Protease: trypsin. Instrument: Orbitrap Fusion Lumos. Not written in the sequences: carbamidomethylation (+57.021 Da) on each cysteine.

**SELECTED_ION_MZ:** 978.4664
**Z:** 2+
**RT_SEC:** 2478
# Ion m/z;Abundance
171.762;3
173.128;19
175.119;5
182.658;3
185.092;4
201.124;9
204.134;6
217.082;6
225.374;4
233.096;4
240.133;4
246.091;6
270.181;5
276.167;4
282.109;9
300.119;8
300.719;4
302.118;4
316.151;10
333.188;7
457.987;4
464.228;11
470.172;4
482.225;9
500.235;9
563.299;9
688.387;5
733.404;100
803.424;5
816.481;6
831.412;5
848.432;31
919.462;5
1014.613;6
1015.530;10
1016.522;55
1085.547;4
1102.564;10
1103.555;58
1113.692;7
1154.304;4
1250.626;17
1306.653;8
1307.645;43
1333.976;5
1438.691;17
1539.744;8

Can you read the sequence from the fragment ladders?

The neutral mass calculated from the precursor m/z 978.4664 and charge 2+ is 1954.918 Da.

y ions in order from the C-terminus, measured from water plus a proton (19.018):
y1 175.119: +156.101 = R
y2 276.167: +101.048 = T
y3 333.188: +57.021 = G
y4 464.228: +131.040 = M
y5 563.299: +99.071 = V
y7 733.404: +170.105 = a gap that could be A + V, or G + L/I
y8 848.432: +115.028 = maybe D
y9 919.462: +71.030 = A
y10 1016.522: +97.060 = P
y11 1103.555: +87.033 = S
y12 1250.626: +147.071 = F
y13 1307.645: +57.019 = G
y14 1438.691: +131.046 = M
y15 1539.744: +101.053 = T
How far from the last y ion to MH+? 416.18 = a gap, not read here

b ions: N-terminus first, starting mass one proton (1.007):
b2 201.124: +200.117 = a gap that could be L/I + S, or T + V
b3 316.151: +115.027 = D

Across the two ladders, b 316.151 to the complement of y 1539.744: 101.04 = T

Sequence with mass gaps: [gap 200.117]DTTMGFSPA[gap 115.028][gap 170.105]VMGTR.

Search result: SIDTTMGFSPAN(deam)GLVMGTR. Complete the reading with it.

200.117: SI, 200.116 by calculation
115.028: N(deam), 115.027 by calculation
170.105: GL, 170.106 by calculation
The whole peptide comes to 1954.913 Da, against 1954.918 measured.

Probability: 0.99
Fragment ions: 173.13 is a2, 175.12 is y1, 185.09 is SP internal, 201.12 is b2, 217.08 is DT internal, 233.10 is TM internal, 270.18 is GLV internal, 276.17 is y2, 316.15 is b3, 333.19 is y3, 464.23 is y4, 500.24 is b5-H2O, 563.30 is y5, 733.40 is y7, 831.41 is y8-NH3, 848.43 is y8, 919.46 is y9, 1016.52 is y10, 1085.55 is y11-H2O, 1103.56 is y11, 1250.63 is y12, 1307.65 is y13, 1438.69 is y14, 1539.74 is y15